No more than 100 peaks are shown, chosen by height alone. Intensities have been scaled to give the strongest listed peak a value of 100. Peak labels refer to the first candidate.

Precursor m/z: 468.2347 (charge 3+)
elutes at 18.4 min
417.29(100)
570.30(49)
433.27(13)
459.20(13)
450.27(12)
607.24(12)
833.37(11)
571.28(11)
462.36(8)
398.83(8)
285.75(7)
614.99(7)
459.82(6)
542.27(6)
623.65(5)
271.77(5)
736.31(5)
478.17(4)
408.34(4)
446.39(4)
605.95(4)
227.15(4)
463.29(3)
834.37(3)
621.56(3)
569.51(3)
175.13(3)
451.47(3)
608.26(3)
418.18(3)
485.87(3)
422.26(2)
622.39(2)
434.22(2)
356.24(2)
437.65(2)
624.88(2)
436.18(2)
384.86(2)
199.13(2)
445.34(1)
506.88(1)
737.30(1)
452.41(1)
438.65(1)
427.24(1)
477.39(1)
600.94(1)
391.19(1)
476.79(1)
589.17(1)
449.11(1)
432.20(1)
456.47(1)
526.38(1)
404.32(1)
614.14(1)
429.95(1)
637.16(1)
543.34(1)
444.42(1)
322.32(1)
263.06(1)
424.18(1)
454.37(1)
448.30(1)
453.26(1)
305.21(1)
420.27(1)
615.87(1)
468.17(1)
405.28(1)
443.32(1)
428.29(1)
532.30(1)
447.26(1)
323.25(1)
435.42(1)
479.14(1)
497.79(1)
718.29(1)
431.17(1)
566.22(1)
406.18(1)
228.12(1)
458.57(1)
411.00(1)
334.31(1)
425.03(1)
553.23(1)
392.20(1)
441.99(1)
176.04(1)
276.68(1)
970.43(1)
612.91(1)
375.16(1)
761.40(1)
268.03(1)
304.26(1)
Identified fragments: 175.13: y1 +R, 478.17: y4 +SSE, 607.24: y5 +E, 736.31: y6 +E, 833.37: y7 +P, 417.29: y7 2+, 485.87: y8 2+ +H, 433.27: b1 +(+304.21)-Q, 570.30: b2 +H, 285.75: b2 2+, 398.83: b4 2+ +PE, 614.99: b8 2+, 408.34: y7-H2O 2+, 605.95: b8-H2O 2+, 462.36: precursor-H2O 3+, 434.22: b1 iso1, 479.14: y4 iso1, 571.28: b2 iso1, 608.26: y5 iso1, 737.30: y6 iso1, 834.37: y7 iso1
Ranked matches:
1) (+304.21)-QHPEESSER 99%
Formula: C51[13C]7H92N16[15N]2O22 | Monoisotopic mass: 1401.6809 Da | Error: +1.0 ppm | Share of listed intensity explained: 67% | Bonds covered: 6 of 8 | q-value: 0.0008 | Protein: Tight junction protein 1 (TJP1, Q07157) | Residues: 1118-1126 | Taxon: Homo sapiens | Measured neutral mass: 1401.682 Da | Residues whose order the peaks leave open: S6-E8

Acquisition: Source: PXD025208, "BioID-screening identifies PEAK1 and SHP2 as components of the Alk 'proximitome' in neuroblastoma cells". Organism of origin: Homo sapiens. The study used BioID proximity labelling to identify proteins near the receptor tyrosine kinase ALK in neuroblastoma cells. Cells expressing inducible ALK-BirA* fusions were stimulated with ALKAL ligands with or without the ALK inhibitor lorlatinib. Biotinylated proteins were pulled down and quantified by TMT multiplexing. Digestion protease: trypsin. The fragmentation method was CID, and the measurements were made on Orbitrap Fusion Lumos. MS2 resolution: low (0.5 m/z tolerance).